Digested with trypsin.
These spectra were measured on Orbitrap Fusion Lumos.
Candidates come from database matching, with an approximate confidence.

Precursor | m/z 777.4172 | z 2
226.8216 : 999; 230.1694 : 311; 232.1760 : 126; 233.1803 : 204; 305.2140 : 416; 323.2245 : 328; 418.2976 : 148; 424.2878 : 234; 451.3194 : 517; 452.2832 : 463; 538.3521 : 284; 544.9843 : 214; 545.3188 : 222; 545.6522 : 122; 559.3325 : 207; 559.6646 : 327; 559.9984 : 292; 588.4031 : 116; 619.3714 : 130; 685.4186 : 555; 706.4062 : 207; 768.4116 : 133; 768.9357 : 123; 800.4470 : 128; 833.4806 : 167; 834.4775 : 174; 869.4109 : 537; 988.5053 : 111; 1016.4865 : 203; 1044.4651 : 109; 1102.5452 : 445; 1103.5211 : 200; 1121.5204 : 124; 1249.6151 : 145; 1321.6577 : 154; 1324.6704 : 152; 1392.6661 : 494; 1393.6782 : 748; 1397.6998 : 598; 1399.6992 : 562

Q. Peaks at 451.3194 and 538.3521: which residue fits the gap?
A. The match is serine (S): gap 87.0327, residue mass 87.0320.

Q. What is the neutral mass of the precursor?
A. 1552.820 Da. Working: subtract the proton mass 1.00728 from the m/z, then multiply by 2.

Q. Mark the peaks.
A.
685.4186,y3
869.4109,b6
451.3194,y1
452.2832,b1
1102.5452,y8
305.2140,intact tag
538.3521,y2
424.2878,a1
1016.4865,b7
1103.5211,b8
768.4116,prec-H2O^2+
800.4470,y4
988.5053,y6

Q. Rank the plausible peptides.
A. [TMTpro]-FGGGMDFSK[TMTpro] (99%)

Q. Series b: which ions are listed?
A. b1, b6, b7 and b8.

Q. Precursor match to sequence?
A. That is an error of -0.4 ppm, since the calculated m/z is 777.4175.